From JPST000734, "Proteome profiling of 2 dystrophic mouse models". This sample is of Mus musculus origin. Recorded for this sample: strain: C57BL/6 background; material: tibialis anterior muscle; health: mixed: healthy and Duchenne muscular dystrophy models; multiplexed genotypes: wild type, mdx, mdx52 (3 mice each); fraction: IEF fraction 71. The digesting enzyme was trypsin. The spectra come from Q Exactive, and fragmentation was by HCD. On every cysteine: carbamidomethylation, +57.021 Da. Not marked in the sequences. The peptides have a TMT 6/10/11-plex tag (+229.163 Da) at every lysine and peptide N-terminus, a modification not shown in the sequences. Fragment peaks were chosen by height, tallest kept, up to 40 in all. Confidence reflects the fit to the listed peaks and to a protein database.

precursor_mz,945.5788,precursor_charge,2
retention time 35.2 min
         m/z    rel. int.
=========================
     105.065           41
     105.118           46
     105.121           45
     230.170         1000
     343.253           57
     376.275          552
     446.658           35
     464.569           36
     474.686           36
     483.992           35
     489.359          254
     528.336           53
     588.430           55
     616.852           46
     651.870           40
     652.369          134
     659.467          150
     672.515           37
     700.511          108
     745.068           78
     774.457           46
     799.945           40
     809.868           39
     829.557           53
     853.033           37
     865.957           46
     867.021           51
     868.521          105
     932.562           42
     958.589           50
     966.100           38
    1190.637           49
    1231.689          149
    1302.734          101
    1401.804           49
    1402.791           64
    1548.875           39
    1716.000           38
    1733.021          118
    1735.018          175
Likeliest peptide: IKEESGEAVLK
Confidence in the match: confident, 99%
Competing matches: none in contention
Modifications: only the fixed ones
Formula: C76[13C]12H151N16[15N]3O25
Mass error: -0.6 ppm
Share of listed intensity explained: 67%
Bonds covered: 8 of 10
Protein match: Xin actin-binding repeat-containing protein 2 (Xirp2, Q4U4S6)
Measured neutral mass: 1889.143 Da
Ions assigned: intact tag 230.170, b1+ 343.253, y1+ 376.275, y2+ 489.359, y3+ 588.430, b8++ 651.870, y4+ 659.467, a2+ 672.515, b2+ 700.511, y10++ 774.457, b3+ 829.557, y7+ 932.562, b4+ 958.589, y9+ 1190.637, b7+ 1231.689, b8+ 1302.734, b9+ 1401.804